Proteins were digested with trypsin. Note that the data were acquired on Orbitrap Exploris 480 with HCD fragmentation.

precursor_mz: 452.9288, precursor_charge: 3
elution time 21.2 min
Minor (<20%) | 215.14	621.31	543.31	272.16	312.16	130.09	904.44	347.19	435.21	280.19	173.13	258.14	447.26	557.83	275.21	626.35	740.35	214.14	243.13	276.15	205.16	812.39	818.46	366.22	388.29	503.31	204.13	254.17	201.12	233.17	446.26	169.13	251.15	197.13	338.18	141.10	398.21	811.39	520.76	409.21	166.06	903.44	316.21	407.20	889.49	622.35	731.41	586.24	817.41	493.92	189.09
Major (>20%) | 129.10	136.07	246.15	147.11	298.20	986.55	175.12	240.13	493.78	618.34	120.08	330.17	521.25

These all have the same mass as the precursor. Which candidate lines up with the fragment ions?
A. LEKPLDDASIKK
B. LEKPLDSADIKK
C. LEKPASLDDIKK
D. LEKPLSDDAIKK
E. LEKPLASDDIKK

C, peptide LEKPASLDDIKK. b and y ion matches: 9 for A, 10 for B, 14 for C, 9 for D and 11 for E.

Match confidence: 99%
Fragment assignments: y1-18 (129.10), y1 (147.11), y9 (986.55), y9^2+ (493.78), y5 (618.34), a2 (215.14), internal-ASL (272.16), y1-17 (130.09), prec-17^3+ (447.26), y10^2+ (557.83), y2 (275.21), b6 (626.35), b2 (243.13), y7 (818.46), y6^2+ (366.22), y3 (388.29), y4 (503.31), y8 (889.49), y11^2+ (622.35), y6 (731.41)